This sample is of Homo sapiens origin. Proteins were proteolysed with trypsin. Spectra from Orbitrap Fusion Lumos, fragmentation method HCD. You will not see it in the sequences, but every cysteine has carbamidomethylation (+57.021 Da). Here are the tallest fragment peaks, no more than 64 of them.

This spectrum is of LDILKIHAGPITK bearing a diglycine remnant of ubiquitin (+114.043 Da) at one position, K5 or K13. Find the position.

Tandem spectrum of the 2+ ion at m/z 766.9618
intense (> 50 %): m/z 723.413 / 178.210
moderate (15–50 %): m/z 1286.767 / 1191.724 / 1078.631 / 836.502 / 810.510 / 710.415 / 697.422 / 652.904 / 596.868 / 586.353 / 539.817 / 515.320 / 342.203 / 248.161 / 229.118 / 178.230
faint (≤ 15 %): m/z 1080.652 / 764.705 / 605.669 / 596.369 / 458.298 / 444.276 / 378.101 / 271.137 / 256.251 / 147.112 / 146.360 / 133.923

For y2+ at 248.161, y7+ at 723.413 and y8+ at 836.502, K5 gives a match and placement on K13 gives none. The modification is on K5: LDILK[GG]IHAGPITK.

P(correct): 0.99
Labelled peaks: {"y1+": 147.112, "y2+": 248.161, "y4+": 458.298, "y5+": 515.320, "y6+": 586.353, "y7+": 723.413, "y8+": 836.502, "y9+": 1078.631, "y9++": 539.817, "y10+": 1191.724, "y10++": 596.369, "y11++": 652.904, "y12++": 710.415, "b2+": 229.118, "b3+": 342.203, "b5+": 697.422, "b6+": 810.510}